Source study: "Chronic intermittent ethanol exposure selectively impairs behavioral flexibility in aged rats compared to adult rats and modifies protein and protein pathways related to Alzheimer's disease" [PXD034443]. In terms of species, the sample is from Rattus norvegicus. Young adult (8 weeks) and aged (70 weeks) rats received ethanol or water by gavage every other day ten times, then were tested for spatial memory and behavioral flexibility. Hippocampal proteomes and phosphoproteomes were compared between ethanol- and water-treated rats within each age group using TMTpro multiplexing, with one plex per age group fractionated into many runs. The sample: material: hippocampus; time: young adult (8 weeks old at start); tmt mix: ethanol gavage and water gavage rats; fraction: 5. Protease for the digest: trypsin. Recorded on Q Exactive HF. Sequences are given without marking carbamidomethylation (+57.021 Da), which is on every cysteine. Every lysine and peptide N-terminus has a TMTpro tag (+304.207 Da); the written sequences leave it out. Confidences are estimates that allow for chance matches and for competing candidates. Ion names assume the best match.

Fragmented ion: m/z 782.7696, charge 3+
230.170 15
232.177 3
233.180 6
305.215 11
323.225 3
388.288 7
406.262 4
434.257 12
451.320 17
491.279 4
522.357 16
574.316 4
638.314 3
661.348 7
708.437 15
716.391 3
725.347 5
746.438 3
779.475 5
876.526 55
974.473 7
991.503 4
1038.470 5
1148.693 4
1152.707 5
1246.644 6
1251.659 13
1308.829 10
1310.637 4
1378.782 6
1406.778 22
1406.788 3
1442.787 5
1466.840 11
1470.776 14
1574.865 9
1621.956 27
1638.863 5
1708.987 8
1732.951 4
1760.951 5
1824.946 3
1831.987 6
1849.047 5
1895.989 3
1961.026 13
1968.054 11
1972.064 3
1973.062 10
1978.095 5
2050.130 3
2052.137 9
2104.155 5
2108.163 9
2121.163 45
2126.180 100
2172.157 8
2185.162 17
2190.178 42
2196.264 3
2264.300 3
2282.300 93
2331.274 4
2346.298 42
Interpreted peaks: y5 = 876.526; prec = 2346.298; y9 = 1621.956; b8-CH4SO = 1406.778; y1 = 451.320; y2 = 522.357; y3 = 708.437; b8 = 1470.776; b1 = 434.257; tag ion = 305.215; y6 = 1308.829; b10-CH4SO = 1574.865; y10 = 1708.987; b7-CH4SO = 974.473; b4-CH4SO = 661.348; b12-CH4SO = 1831.987; b4 = 725.347; b11-CH4SO = 1760.951; y12-CH4SO = 1849.047; a8 = 1442.787; y4 = 779.475; b7 = 1038.470; b10 = 1638.863; a1 = 406.262; b2 = 491.279; b3-CH4SO = 574.316; int PSEK = 746.438; b11 = 1824.946; b3 = 638.314; b12 = 1895.989
Hits:
  EGM(ox)SPSEKPAWAK | firm, 99%
Elemental formula: C86[13C]21H171N19[15N]6O30S
Calculated mass: 2345.2871 Da
Explained intensity: 41%
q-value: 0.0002
Order taken from the database: P5-E7